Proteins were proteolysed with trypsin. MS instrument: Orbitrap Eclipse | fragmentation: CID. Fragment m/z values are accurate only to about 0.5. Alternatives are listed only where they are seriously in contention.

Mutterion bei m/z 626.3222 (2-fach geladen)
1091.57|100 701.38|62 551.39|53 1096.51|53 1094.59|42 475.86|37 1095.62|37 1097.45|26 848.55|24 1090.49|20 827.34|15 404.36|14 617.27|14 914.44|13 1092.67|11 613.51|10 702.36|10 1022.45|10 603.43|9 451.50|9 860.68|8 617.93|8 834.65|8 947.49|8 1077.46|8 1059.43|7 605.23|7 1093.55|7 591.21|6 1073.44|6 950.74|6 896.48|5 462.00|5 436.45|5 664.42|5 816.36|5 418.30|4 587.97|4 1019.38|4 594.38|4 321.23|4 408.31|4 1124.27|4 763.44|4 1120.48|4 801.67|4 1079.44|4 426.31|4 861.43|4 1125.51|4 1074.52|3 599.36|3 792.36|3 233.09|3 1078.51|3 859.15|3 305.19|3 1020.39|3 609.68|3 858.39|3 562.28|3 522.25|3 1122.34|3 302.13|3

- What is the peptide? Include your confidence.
  [+304.2071]-MDLYSYR (confidence 99%)

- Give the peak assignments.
  y5 701.38; y6 816.36; b2 551.39; b3 664.42; b4 827.34; b5 914.44; b6 1077.46; y2-NH3 321.23; b5-H2O 896.48; b6-H2O 1059.43; precursor-H2O 2+ 617.27; y5 M+1 702.36; b6 M+1 1078.51

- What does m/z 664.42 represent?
  Peak m/z 664.42 -> b3: the first 3 residues (MDL), charge 1+.

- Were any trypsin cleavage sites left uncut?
  No.

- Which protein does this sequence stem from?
  Methylmalonate-semialdehyde/malonate-semialdehyde dehydrogenase [acylating], mitochondrial (Aldh6a1, Q9EQ20), residues 167 to 173.

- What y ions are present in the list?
  y5 and y6.